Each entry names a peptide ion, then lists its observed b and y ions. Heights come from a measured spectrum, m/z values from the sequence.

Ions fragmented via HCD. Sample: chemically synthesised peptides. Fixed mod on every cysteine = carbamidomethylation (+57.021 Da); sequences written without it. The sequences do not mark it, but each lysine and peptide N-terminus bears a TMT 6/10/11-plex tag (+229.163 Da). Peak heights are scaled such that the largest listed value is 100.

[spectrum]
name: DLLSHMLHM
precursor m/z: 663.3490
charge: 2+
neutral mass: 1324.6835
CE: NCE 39
Product m/z	int	ion
1039.5808	9	b7
926.4967	21	b6
795.4562	58	b5
658.3973	100	b4
571.3653	41	b3
520.2940	3	b7(2+)
463.7520	20	b6(2+)
458.2812	30	b2
400.2013	6	y3
398.2318	72	b5(2+)
345.1971	27	b1
287.1172	82	y2

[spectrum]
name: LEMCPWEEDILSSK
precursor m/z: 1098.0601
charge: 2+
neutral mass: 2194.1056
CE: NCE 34
Product m/z	int	ion
1723.8232	15	y12
1645.7803	7	b11
1592.7827	18	y11
1532.6963	13	b10
1432.7521	70	y10
1419.6122	54	b9
1335.6993	14	y9
1304.5852	12	b8
1175.5427	24	b7
1149.6200	19	y8
1046.5001	17	b6
1020.5775	24	y7
891.5349	23	y6
776.5079	59	y5
763.3680	100	b4
663.4238	48	y4
603.3373	51	b3
550.3398	55	y3
472.2969	94	b2
463.3078	41	y2
376.2757	35	y1
343.2543	44	b1

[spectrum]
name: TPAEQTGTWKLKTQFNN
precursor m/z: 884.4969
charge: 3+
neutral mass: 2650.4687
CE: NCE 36
Product m/z	int	ion
1201.6051	3	b9
1161.1364	23	y16(2+)
1093.6204	10	y7
1077.0914	3	y14(2+)
1015.1061	7	b12(2+)
1012.5701	6	y13(2+)
980.5363	12	y6
948.5408	3	y12(2+)
914.4781	3	b7
898.0170	6	y11(2+)
869.5062	7	y10(2+)
857.4566	6	b6
836.4772	7	b11(2+)
818.9824	7	y9(2+)
779.9351	20	b10(2+)
756.4089	8	b5
725.9427	7	y8(2+)
628.3503	19	b4
499.3078	8	b3
394.1721	3	y3
331.2179	100	b1
247.1037	3	y2
133.0608	2	y1

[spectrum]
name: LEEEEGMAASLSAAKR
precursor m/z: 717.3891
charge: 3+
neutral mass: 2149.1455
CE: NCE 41
Product m/z	int	ion
1420.7780	7	y12
1291.7354	12	y11
1234.7139	5	y10
1189.5608	9	b9
1118.5237	15	b8
1103.6735	17	y9
1047.4866	27	b7
1032.6364	24	y8
988.5242	17	b15(2+)
961.5992	23	y7
916.4461	100	b6
904.4565	8	y15(2+)
874.5671	11	y6
859.4246	20	b5
839.9352	6	y14(2+)
761.4831	24	y5
730.3821	35	b4
710.8926	9	y12(2+)
646.3713	7	y11(2+)
617.8606	4	y10(2+)
601.3395	27	b3
552.3403	9	y9(2+)
472.2969	27	b2
343.2543	25	b1
175.1190	31	y1